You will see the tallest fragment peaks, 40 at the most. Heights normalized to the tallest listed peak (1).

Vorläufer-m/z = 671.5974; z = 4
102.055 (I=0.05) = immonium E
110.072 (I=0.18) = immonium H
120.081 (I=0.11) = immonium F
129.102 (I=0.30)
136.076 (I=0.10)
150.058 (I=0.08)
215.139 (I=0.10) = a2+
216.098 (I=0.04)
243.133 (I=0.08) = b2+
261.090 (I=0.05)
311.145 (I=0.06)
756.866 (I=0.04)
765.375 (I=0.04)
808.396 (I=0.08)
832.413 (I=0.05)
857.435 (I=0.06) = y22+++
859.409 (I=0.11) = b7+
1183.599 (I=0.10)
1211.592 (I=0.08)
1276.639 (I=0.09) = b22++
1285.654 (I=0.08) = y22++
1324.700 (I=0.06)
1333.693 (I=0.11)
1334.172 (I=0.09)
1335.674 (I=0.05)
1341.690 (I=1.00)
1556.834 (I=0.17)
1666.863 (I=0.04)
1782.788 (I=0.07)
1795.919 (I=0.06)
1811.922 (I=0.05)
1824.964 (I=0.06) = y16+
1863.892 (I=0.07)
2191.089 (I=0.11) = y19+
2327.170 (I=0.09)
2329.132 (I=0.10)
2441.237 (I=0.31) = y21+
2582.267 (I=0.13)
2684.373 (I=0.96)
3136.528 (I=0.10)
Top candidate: IELHNHDLGENHHLRVSFSKSTI (toss-up)
Precursor neutral mass: 2682.360 Da

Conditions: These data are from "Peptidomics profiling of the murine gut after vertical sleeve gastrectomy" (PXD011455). The sample derives from Mus musculus. Recorded for this sample: extract: 80% acetonitrile supernatant, HLB solid phase extraction, reduced and alkylated peptides. The workflow contained no protease digestion step. Analysis was carried out on Q Exactive.